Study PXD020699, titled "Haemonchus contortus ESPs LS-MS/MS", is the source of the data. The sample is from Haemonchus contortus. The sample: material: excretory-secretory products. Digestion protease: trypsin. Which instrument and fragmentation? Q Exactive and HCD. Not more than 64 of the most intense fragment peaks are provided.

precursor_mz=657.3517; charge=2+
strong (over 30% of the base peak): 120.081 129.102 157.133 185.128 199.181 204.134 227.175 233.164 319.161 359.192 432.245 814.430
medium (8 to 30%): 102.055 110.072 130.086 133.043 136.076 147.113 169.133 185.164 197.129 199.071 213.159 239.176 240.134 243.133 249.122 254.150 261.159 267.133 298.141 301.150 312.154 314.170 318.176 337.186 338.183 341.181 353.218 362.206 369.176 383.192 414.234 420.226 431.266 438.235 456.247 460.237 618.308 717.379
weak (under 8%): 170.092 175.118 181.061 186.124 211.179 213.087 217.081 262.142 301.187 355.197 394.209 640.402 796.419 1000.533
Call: ALESVPVGTTPDK, very strong
Chemical formula: C57H96N14O21
Measured neutral mass: 1312.689 Da
Termini: one end was not made by the enzyme
Order not shown by the fragments: A1-L2, S4-V5, G8-T9
Interpreted peaks: immonium E 102.055, y1-H2O 129.102, y1-NH3 130.086, y1 147.113, a2 157.133, b2 185.128, int PVG 254.150, y2 262.142, b3 314.170, y3-H2O 341.181, int VPVG 353.218, int PVGT 355.197, y3 359.192, b4-H2O 383.192, int PVGTT 456.247, y4 460.237, y6 618.308, y7 717.379, y8-H2O 796.419, y8 814.430, y10 1000.533